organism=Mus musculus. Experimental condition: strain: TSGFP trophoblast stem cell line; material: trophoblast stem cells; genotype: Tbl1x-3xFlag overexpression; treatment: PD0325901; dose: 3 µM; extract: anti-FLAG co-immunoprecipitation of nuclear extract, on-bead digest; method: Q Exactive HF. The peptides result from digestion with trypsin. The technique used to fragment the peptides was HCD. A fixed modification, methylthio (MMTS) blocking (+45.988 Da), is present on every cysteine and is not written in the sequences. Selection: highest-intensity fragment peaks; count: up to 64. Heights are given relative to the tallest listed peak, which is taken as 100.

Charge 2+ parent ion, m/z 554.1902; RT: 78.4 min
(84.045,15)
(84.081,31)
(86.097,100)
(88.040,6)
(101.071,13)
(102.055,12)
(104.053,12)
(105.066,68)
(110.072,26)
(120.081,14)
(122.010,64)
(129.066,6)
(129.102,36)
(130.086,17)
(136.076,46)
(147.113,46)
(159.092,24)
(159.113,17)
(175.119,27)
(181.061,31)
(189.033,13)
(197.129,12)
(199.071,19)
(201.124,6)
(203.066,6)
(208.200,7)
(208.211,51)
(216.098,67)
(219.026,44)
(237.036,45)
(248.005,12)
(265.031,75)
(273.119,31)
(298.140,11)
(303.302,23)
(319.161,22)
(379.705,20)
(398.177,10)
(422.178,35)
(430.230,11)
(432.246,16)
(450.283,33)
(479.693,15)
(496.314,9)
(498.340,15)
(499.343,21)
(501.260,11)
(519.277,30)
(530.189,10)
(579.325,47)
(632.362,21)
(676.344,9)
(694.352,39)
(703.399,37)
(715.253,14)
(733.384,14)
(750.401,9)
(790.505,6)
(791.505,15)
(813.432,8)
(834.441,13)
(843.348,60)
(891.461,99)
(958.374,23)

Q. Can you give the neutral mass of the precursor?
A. A neutral mass of 1106.366 Da follows from (m/z − 1.00728) × 2.

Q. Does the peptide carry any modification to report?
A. No, nothing to report.

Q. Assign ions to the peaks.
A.
| m/z | ion |
|---|---|
| 175.119 | y1 +R |
| 450.283 | y3 +FK |
| 694.352 | y5 +ED |
| 843.348 | y6 +C |
| 422.178 | y6^2 |
| 265.031 | b2 +DC |
| 676.344 | y5-18 |
| 88.040 | a1 |
| 237.036 | a2 |
| 84.045 | immonium E-18 |
| 84.081 | immonium K-17 |
| 102.055 | immonium E |
| 120.081 | immonium F |

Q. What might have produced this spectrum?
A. DCCEDFKR (confidence 0.90)
Probable second peptide in the scan: SQGMALSLGDK, 2+, precursor 553.78. Ions: y1 147.113, b2 216.098, b3 273.119, y3 319.161, y4 432.246, y5 519.277, y6 632.362, y7 703.399, y8 834.441, y9 891.461